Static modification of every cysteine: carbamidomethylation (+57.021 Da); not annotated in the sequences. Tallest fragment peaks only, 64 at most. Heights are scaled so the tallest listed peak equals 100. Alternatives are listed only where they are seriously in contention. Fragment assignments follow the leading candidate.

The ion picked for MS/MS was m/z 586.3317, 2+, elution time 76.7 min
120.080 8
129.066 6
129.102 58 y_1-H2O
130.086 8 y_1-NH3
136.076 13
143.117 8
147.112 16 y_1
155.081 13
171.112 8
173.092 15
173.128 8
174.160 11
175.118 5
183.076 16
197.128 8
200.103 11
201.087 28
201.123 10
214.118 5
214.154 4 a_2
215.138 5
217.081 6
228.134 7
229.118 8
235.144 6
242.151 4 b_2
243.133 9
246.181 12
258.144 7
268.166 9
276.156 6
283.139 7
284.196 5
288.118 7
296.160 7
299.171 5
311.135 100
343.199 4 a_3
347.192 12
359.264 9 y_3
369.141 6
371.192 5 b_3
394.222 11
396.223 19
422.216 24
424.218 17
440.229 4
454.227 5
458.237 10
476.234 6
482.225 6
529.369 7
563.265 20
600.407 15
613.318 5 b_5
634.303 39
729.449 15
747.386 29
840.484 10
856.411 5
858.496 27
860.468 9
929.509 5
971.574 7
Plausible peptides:
- QLELEEAVLK, highly likely
Mods: none; Molecular formula: C52H90N12O18; Error: -0.6 ppm; Cleavages seen: 5 of 9; Protein: Coiled-coil domain-containing protein 183 (CCDC183, Q5T5S1); Location: 352-361; Neutral mass: 1170.649 Da; Residues the ladder does not order: Q1-L2, L4-E5, E6-A7, V8-L9

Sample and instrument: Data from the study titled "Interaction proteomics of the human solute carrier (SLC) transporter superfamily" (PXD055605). The biological material was derived from Homo sapiens. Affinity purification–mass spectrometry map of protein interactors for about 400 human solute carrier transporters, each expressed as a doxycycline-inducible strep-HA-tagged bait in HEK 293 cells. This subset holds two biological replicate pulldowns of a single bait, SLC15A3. Recorded for this sample: strain: HEK 293 Jump In T-REx; material: cells; genotype: overexpression of strep-HA-tagged SLC15A3; treatment: doxycycline induction; dose: 1 µg/mL doxycycline; time: 24 h induction; medium: high-glucose DMEM with 10% FBS; extract: StrepTactin affinity purification. Digest: trypsin. The measurements used Q Exactive as the mass spectrometer and HCD for fragmentation.